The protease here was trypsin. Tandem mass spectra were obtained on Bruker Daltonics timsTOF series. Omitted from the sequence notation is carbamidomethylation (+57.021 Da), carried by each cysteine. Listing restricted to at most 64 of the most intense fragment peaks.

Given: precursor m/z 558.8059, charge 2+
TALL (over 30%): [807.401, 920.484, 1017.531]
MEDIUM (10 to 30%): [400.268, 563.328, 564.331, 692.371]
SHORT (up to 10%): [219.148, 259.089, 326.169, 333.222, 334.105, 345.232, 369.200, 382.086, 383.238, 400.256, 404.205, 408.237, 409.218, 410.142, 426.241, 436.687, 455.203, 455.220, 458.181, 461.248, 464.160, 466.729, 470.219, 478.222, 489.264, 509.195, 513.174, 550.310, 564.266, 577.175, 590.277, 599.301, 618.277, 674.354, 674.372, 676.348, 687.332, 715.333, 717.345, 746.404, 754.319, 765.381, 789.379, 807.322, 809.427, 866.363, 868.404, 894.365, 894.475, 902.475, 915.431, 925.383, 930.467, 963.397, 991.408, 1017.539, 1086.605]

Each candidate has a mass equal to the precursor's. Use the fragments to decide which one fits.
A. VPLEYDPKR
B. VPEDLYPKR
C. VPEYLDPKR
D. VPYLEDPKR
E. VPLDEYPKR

The peptide is VPLDEYPKR (E). Ion types: b and y; matched: 6 for A, 6 for B, 5 for C, 4 for D and 8 for E.

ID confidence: firm, 99%
Annotated peaks: 326.169 [int(PLD)], 383.238 [y3-17], 400.268 [y3], 404.205 [y6(2+)], 563.328 [y4], 618.277 [int(PLDEY)], 692.371 [y5], 715.333 [int(PLDEYP)], 717.345 [b6], 807.401 [y6], 902.475 [y7-18], 920.484 [y7], 1017.539 [y8]